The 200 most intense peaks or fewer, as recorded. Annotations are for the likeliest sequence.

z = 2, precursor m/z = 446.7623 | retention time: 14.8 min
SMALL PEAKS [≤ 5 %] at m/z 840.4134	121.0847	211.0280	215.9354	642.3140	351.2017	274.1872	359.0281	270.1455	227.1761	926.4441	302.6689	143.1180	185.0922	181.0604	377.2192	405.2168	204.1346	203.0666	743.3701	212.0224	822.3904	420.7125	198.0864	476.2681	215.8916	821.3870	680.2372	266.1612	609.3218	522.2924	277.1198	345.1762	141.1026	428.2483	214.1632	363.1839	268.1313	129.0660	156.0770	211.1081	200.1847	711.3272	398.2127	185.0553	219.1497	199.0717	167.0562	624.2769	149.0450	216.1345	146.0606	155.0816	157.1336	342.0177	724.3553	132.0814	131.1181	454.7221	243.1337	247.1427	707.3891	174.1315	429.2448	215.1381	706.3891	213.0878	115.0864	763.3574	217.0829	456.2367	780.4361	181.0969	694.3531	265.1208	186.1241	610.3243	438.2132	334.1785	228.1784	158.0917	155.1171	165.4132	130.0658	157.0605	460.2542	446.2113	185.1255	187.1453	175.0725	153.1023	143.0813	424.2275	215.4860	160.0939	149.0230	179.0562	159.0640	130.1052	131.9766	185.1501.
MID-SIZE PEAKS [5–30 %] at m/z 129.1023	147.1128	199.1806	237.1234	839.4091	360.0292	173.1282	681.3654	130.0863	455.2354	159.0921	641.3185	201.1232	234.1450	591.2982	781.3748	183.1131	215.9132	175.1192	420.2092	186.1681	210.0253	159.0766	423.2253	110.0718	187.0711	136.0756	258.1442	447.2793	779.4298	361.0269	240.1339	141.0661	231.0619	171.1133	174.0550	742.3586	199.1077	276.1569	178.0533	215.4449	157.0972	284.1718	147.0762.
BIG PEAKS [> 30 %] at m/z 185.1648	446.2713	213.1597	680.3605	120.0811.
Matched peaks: 120.0811 (F immonium); 121.0847 (F immonium 13C); 129.1023 (y1-H2O); 130.0863 (y1-NH3); 130.1052 (y1-H2O 13C); 147.1128 (y1); 185.1648 (a2); 186.1681 (a2 13C); 213.1597 (b2); 214.1632 (b2 13C); 258.1442 (y2-H2O); 276.1569 (y2); 334.1785 (int SVF); 405.2168 (y3-H2O); 423.2253 (y3); 424.2275 (y3 13C); 522.2924 (y4); 609.3218 (y5); 610.3243 (y5 13C); 680.3605 (y6); 681.3654 (y6 13C); 779.4298 (y7); 780.4361 (y7 13C)
Best candidate: IVASVFEK
Probability correct: 0.99
Elemental formula: C42H69N9O12
Calculated monoisotopic mass: 891.5066 Da
Intensity explained: 34%
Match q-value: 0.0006
Source protein: aldehyde dehydrogenase (NAD(+)) (LOC100831288, A0A0Q3EVR2)
Organism: Brachypodium distachyon
Neutral mass: 891.510 Da
Residues the ladder does not order: none
Probable second peptide in the scan: VLISSPTWGNHK [z=3] - 284.1718 (y2); 398.2127 (y3); 455.2354 (y4); 641.3185 (y5); 742.3586 (y6); 926.4441 (y8)

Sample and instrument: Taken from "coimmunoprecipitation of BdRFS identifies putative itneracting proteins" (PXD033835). The sample under study is from Brachypodium distachyon. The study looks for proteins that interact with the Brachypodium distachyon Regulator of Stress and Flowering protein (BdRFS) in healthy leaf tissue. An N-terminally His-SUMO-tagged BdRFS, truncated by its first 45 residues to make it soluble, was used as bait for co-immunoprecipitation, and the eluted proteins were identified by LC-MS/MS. The sample: material: leaf; health: healthy; extract: co-immunoprecipitation eluate, in-gel trypsin digest. Enzyme: trypsin. Fragmentation by HCD; spectra measured on Q Exactive HF.